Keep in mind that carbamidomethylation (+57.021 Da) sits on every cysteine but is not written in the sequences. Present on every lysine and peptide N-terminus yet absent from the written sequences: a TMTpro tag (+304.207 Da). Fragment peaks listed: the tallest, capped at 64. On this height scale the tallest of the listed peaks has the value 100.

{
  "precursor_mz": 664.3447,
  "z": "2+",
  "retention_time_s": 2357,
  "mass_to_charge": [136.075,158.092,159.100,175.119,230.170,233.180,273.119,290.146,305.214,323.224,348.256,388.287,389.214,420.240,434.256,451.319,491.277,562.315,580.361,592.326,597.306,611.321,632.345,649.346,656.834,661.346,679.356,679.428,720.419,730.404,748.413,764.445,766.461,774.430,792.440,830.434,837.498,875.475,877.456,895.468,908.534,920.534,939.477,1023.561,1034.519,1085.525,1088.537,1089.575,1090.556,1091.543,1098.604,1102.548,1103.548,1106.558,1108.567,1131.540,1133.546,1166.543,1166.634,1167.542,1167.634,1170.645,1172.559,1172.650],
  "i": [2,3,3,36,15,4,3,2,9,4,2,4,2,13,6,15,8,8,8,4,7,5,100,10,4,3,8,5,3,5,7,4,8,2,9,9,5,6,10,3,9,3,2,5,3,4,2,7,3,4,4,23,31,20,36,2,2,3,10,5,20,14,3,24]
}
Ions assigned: 175.119 y1+, 290.146 y2+, 389.214 y3+, 434.256 b1+, 592.326 b3+, 679.356 b4+, 792.440 b5+, 939.477 b6+, 158.092 y1-NH3+, 273.119 y2-NH3+, 830.434 y8-CH4SO+, 661.346 b4-H2O+, 774.430 b5-H2O+, 875.475 b6-CH4SO+, 1089.575 b8-CH4SO+, 764.445 a5+, 632.345 p-CH4SO++, 305.214 whole tag
Ranking:
#1 ESASLM(+15.99)VDR: 99%
Theoretical neutral mass: 1326.6774 Da | Bond coverage: 7 of 8 | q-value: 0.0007 | Protein: Complement C2 (C2, P06681) | Protein positions: 275-283 | Measured neutral mass: 1326.675 Da | Stretches of unproven order: S2-A3
Further peaks fit a co-eluting peptide: DAASVEK, charge 2, m/z 664.39; its peaks: 451.319 y1+, 491.277 b2+, 562.315 b3+, 580.361 y2+, 649.346 b4+, 679.428 y3+, 748.413 b5+, 766.461 y4+, 837.498 y5+, 877.456 b6+, 908.534 y6+

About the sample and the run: Source organism: Homo sapiens. enzyme=trypsin. The instrument was Orbitrap Exploris 480, and the fragmentation method was HCD.